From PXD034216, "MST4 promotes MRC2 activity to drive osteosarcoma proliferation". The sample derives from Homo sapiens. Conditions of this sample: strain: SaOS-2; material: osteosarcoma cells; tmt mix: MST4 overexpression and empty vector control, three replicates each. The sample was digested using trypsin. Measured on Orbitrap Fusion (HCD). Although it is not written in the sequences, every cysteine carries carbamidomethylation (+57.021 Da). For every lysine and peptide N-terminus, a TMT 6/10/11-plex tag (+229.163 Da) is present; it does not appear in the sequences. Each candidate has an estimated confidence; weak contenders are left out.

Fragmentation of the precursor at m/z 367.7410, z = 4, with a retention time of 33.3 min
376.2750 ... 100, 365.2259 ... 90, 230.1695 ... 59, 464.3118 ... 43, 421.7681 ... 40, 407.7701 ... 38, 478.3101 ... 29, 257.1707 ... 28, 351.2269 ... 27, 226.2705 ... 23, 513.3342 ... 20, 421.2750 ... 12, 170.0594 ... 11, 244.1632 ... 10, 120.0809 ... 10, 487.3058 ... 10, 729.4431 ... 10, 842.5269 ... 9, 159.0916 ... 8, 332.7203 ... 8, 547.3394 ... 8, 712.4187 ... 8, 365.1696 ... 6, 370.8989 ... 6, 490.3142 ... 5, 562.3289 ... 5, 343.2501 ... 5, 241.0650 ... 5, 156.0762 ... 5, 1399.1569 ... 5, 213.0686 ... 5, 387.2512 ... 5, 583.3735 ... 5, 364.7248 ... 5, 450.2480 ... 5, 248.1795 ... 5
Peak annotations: 376.2750 is y1 | 365.2259 is b4++ | 230.1695 is tag ion | 421.7681 is b5++ | 478.3101 is b6++ | 257.1707 is y2++ | 513.3342 is y2 | 244.1632 is b2++ | 729.4431 is b4 | 842.5269 is b5 | 712.4187 is b4-NH3 | 583.3735 is b3-NH3
Peptide: TRLELLHK
Probability: 99%
Modifications: only the fixed ones; Theoretical neutral mass: 1466.9339 Da; Mass error: +0.7 ppm; Matched intensity: 61%; Bond coverage: 5 of 7; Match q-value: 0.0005; Protein: ORC ubiquitin ligase 1 (OBI1, Q5W0B1); Position in protein: 90-97; Taxon: Homo sapiens; Residues whose order the peaks leave open: T1-R2, L3-E4